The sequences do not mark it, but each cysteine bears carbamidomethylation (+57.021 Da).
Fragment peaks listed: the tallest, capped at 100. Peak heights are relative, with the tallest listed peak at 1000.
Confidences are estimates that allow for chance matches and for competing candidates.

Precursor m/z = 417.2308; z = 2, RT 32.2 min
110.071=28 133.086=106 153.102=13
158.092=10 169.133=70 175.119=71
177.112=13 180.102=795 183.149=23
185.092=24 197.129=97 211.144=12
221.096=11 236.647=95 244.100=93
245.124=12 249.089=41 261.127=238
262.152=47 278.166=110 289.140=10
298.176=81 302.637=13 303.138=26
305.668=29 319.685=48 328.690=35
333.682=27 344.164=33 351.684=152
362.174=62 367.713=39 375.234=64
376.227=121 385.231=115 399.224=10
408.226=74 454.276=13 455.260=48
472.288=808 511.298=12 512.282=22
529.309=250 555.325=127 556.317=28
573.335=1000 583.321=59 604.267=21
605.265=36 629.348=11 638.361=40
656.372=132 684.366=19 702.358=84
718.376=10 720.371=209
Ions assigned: y1 at 175.119, y2 at 262.152, y3 at 375.234, y4 at 472.288, y4(2+) at 236.647, y5 at 573.335, y6 at 720.371, b2 at 261.127, b3 at 362.174, y1-NH3 at 158.092, y2-NH3 at 245.124, y4-H2O at 454.276, y4-NH3 at 455.260, y5-H2O at 555.325, y5-H2O(2+) at 278.166, y6-CH4SO at 656.372, y6-H2O at 702.358, y6-H2O(2+) at 351.684, b2-CH4SO at 197.129, b3-CH4SO at 298.176, b3-H2O at 344.164, p-CH4SO(2+) at 385.231, p-H2O(2+) at 408.226, internal-PL-CO at 183.149, internal-PL at 211.144, internal-M[Oxidation]T-CO at 221.096, internal-M[Oxidation]T at 249.089, internal-TPLS at 399.224
Sequence: LM[Oxidation]TPLSR
Confidence in the match: 99%
PTMs: oxidation on M2
Formula: C35H64N10O11S
Theoretical neutral mass: 832.4477 Da
Explained intensity: 65%
Cleavages seen: 6 of 6
Protein match: Zinc finger protein 704 (ZNF704, Q6ZNC4)
Location: 287-293
Organism: Homo sapiens
Measured neutral mass: 832.447 Da
Order not shown by the fragments: none

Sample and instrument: Species of origin: Homo sapiens. Proteolytic enzyme: trypsin. The peptide ions were fragmented by HCD.